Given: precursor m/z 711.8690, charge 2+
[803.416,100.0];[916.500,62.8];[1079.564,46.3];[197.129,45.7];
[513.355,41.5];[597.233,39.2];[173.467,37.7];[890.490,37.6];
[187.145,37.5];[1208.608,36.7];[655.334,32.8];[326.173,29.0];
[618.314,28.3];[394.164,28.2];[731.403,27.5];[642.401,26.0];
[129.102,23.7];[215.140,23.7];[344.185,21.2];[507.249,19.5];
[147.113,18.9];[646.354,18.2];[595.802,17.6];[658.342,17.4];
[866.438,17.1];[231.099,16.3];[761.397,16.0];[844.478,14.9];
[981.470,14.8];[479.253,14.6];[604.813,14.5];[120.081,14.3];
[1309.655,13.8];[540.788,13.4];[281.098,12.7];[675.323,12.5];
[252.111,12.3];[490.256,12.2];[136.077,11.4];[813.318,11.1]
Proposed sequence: ITEYLC(+58.01)EPLRK
Conf.: 0.99
Other contenders: none
Calculated monoisotopic mass: 1421.7225 Da; Precursor mass error: +0.7 ppm; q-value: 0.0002
Marked peaks:
y1-H2O	129.102
Y immonium	136.077
y1	147.113
a2	187.145
b2-H2O	197.129
b2	215.140
internal TE	231.099
b3-H2O	326.173
b3	344.185
internal TEY	394.164
a4	479.253
b4	507.249
y4	513.355
y9-H2O 2+	595.802
y9 2+	604.813
y5	642.401
y10 2+	655.334
y6	803.416
y7	916.500
y8	1079.564
y9	1208.608
y10	1309.655

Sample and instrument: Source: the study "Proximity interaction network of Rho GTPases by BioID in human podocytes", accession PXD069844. Organism: Homo sapiens. Sample conditions: material: immortalized podocytes, streptavidin pulldown; treatment: BioID bait Rac1; genotype: wild type. Digestion protease: trypsin. The instrument was Orbitrap Fusion.